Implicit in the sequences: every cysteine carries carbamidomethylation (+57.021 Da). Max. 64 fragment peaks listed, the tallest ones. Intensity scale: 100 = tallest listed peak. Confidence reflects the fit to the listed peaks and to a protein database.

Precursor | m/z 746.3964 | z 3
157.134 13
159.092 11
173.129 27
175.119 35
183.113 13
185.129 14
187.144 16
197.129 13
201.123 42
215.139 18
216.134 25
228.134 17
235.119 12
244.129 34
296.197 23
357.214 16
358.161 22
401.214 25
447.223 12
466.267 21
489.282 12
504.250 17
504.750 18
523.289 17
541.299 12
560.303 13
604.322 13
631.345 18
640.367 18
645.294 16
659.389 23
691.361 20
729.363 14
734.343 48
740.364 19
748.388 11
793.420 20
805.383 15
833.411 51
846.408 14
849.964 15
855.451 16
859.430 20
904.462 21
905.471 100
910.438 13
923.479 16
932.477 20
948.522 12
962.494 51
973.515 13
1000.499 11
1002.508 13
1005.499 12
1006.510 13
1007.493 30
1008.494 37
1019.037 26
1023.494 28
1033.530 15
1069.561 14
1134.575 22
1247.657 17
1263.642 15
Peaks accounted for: no assignments
Peptide: no peptide assigned

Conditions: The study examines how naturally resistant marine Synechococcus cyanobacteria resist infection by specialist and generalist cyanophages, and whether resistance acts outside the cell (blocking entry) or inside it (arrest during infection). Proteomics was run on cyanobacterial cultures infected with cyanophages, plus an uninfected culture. Conditions of this sample: organism: Synechococcus; treatment: cyanophage infection. The protein sample was treated with trypsin for digestion. Acquisition: HCD on Q Exactive.